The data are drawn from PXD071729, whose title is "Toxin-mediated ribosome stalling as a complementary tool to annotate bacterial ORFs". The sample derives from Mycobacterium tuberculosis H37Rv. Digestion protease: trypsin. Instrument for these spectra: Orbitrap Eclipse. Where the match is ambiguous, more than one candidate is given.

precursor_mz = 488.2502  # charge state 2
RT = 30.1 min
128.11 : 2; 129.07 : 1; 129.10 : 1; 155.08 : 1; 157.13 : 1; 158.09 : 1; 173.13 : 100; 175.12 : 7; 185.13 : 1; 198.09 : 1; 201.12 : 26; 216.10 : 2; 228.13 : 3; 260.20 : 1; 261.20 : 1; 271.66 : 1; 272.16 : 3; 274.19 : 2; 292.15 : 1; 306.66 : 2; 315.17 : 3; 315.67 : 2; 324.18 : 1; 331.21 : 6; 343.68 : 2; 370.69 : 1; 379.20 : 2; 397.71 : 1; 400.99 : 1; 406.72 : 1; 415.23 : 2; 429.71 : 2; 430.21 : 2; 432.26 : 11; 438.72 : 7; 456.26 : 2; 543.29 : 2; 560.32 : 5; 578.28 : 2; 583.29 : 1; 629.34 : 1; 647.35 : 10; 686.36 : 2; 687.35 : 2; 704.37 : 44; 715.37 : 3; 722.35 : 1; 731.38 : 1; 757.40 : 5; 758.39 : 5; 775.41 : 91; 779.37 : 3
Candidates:
- VPGTAM(ox)EVR: 90%
Formula: C40H70N12O14S
Theoretical neutral mass: 974.4855 Da
Backbone bonds with an ion: 5 of 8
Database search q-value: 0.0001
Measured neutral mass: 974.486 Da
Peak annotations: 158.09 = y1-NH3; 175.12 = y1; 274.19 = y2; 406.72 = y8-CH4SO^2; 429.71 = y8-H2O^2; 430.21 = y8-H2O^2 M+1; 438.72 = y8^2; 715.37 = y7-CH4SO; 722.35 = y6; 779.37 = y7
Looks chimeric with: SLAGSQTGVR [z=2] - 201.12 = b2; 272.16 = b3; 331.21 = y3; 432.26 = y4; 560.32 = y5; 647.35 = y6; 704.37 = y7; 775.41 = y8